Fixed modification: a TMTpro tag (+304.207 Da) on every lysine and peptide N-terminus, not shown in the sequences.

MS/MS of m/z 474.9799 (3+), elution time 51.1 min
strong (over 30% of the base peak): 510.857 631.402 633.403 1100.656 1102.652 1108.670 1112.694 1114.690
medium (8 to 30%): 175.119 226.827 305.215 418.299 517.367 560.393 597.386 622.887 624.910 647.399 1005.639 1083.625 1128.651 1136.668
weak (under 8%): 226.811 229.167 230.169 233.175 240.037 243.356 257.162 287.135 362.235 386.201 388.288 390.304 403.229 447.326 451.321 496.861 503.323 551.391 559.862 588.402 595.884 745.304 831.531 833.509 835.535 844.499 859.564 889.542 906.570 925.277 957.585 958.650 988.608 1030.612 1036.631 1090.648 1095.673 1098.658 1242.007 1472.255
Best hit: IVAKVER
Certainty: 0.99
Lower-ranked matches: none in contention
Molecular formula: C52[13C]14H117N13[15N]4O16; Calculated monoisotopic mass: 1421.9215 Da; Cleavages seen: 6 of 6; Precursor neutral mass: 1421.918 Da; Order not shown by the fragments: none
Labelled peaks: 175.119 y1; 287.135 y2-NH3; 305.215 tag ion; 386.201 y3-NH3; 390.304 a1; 403.229 y3; 418.299 b1; 503.323 y6++; 510.857 b4++; 517.367 b2; 551.391 b5-H2O++; 560.393 b5++; 588.402 b3; 624.910 b6++; 835.535 y4; 889.542 y5-NH3; 906.570 y5; 988.608 y6-NH3; 1005.639 y6

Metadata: Protease: trypsin. Mass spectrometer: Orbitrap Fusion Lumos.